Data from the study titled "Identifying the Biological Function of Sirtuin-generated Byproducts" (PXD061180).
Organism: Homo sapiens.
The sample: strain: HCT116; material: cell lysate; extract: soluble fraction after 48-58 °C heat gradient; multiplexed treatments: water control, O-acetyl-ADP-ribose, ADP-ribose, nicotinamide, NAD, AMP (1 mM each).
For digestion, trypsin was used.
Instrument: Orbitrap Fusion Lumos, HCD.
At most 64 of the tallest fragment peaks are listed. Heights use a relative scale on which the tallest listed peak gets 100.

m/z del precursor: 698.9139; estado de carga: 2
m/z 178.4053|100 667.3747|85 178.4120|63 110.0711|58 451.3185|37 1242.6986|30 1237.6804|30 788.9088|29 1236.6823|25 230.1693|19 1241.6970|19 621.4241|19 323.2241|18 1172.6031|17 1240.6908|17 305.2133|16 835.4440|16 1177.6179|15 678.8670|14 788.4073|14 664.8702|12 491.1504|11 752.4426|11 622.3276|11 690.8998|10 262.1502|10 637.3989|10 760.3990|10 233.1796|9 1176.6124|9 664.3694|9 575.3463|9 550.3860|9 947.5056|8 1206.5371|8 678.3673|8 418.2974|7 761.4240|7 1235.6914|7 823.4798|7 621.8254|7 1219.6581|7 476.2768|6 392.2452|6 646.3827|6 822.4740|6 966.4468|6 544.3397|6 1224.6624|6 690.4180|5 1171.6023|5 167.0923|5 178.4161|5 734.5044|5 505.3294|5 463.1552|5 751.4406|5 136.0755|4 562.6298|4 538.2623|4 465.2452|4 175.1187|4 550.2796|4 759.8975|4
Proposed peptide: (tmtpro)-GNVANWK(tmtpro)
Estimated confidence: probable
Other contenders: none in contention
Calculated mass: 1395.8120 Da | Precursor error: +0.9 ppm | Share of listed intensity explained: 10% | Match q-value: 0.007 | Residues the ladder does not order: G1-N2
Peak identities: whole tag = 305.2133, y1 = 451.3185, b2 = 476.2768, b3 = 575.3463, y2 = 637.3989, b4 = 646.3827, y3 = 751.4406, y4 = 822.4740